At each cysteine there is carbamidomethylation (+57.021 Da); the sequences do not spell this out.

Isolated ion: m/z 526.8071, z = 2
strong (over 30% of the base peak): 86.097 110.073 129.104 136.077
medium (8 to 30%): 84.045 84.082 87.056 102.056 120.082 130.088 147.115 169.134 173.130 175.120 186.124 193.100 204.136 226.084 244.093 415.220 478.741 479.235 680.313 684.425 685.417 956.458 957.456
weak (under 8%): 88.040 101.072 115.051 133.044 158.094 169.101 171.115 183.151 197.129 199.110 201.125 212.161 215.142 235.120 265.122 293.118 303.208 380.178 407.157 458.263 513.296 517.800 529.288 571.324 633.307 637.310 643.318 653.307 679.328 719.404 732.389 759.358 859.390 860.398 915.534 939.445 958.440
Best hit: HPVTAMLVGK
Confidence: highly likely, 90%
Mods: none
Chemical formula: C47H81N13O12S
Theoretical neutral mass: 1051.5848 Da
Mass error: +14.1 ppm
Bond coverage: 7 of 9
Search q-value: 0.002
Source protein: Leukotriene A-4 hydrolase (LTA4H, P09960)
Location: 597-606
Species: Homo sapiens
Order not fixed by the main ion series: T4-M6
Fragment assignments: immonium K-NH3 at 84.082, immonium L/I at 86.097, immonium H at 110.073, y1-H2O+ at 129.104, y1-NH3+ at 130.088, y1+ at 147.115, y2-H2O+ at 186.124, y2+ at 204.136, b2+ at 235.120, y3+ at 303.208, y9++ at 458.263, precursor-H2O++ at 517.800, b6+ at 637.310, y7+ at 719.404, b7-H2O+ at 732.389, y9+ at 915.534

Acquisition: The specimen is from Homo sapiens. Conditions of this sample: strain: HK-2; material: cells. enzyme=trypsin. Instrument used: Q Exactive. Fragmentation used: HCD.